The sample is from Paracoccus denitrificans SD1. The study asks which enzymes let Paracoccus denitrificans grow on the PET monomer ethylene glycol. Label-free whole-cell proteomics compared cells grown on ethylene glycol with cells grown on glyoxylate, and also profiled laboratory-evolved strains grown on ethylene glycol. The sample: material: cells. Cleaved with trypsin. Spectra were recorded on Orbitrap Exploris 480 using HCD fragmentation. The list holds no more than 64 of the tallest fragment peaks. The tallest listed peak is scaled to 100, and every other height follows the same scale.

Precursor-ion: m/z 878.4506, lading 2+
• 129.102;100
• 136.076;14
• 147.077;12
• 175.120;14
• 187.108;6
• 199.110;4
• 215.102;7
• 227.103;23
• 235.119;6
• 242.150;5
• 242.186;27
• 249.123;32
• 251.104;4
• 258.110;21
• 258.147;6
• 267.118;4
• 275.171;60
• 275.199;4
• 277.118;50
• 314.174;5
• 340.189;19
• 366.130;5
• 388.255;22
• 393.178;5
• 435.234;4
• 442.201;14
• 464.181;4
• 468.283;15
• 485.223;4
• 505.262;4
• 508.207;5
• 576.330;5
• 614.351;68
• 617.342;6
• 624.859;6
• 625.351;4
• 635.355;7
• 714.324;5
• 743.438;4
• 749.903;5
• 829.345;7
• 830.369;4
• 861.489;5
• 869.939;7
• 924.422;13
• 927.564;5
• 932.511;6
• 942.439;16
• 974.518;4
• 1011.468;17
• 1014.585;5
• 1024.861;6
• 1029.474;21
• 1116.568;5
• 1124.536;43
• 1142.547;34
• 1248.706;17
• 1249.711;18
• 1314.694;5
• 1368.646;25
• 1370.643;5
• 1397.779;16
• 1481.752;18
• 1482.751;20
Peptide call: AADYSPHSLSIPEIKQ (prob. 99%)
PTMs: none; Matched intensity: 64%; Cleavages seen: 11 of 15; Source protein: AIPR protein (Pden_2090, A1B3T8); Species: Paracoccus denitrificans; Neutral mass: 1754.887 Da; Residues the ladder does not order: A1-D3, Y4-S5, P12-E13
Peak labels: 136.076 [Y immonium], 147.077 [y1], 199.110 [internal PE-CO], 227.103 [internal PE], 235.119 [internal PH], 242.186 [internal IK], 251.104 [internal YS], 258.110 [b3], 258.147 [y2-NH3], 275.171 [y2], 340.189 [internal IPE], 366.130 [internal DYS], 388.255 [y3], 435.234 [internal PHSL], 468.283 [internal PEIK], 508.207 [b5], 576.330 [y10²⁺], 614.351 [y5], 624.859 [y11²⁺], 635.355 [internal PHSLSI], 749.903 [y13²⁺], 829.345 [b8], 869.939 [precursor-NH3²⁺], 924.422 [b9-H2O], 927.564 [y8], 942.439 [b9], 1011.468 [b10-H2O], 1014.585 [y9], 1029.474 [b10], 1124.536 [b11-H2O], 1142.547 [b11], 1248.706 [y11], 1249.711 [y11 13C], 1368.646 [b13], 1481.752 [b14], 1482.751 [b14 13C]